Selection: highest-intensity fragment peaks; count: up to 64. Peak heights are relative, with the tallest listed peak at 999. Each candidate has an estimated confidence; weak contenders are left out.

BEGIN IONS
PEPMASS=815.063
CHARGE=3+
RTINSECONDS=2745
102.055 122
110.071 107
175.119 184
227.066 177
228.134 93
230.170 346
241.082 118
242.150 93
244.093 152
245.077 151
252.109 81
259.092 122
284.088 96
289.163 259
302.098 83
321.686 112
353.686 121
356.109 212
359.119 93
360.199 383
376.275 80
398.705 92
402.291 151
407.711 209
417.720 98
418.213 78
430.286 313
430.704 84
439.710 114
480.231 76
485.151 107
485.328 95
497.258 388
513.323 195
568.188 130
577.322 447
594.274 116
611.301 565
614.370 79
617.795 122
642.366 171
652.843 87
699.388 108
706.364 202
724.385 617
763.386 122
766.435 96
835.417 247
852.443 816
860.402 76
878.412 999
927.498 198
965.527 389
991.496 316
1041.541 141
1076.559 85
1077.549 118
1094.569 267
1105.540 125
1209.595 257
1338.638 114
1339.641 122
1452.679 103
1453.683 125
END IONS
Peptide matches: {"[TMT6plex]-K[Lactyl]MEGDLNEMEIQLNHANR": 0.75}
Interpreted peaks: 175.119 (y(1)); 289.163 (y(2)); 360.199 (y(3)); 497.258 (y(4)); 611.301 (y(5)); 724.385 (y(6)); 852.443 (y(7)); 965.527 (y(8)); 1094.569 (y(9)); 430.286 (b(1)); 860.402 (b(12) 2+); 480.231 (y(4)-NH3); 594.274 (y(5)-NH3); 835.417 (y(7)-NH3); 418.213 (y(7)-NH3 2+); 1076.559 (y(9)-H2O); 1077.549 (y(9)-NH3); 402.291 (a(1)); 228.134 (internal-LN); 242.150 (internal-IQ); 244.093 (internal-NE); 252.109 (internal-NH); 284.088 (internal-EGD-H2O); 302.098 (internal-EGD); 102.055 (imm E); 110.071 (imm H); 230.170 (tag ion)

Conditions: Sample: Mus musculus. Recorded for this sample: strain: C57BL/6J; material: quadriceps muscle; extract: TiO2 phosphopeptide enrichment (acetyl-lysine flow-through); sex: male; mixed groups: young, aged, aged + Corylin, pooled reference. Proteins were proteolysed with trypsin. Spectra were acquired on Orbitrap Fusion Lumos.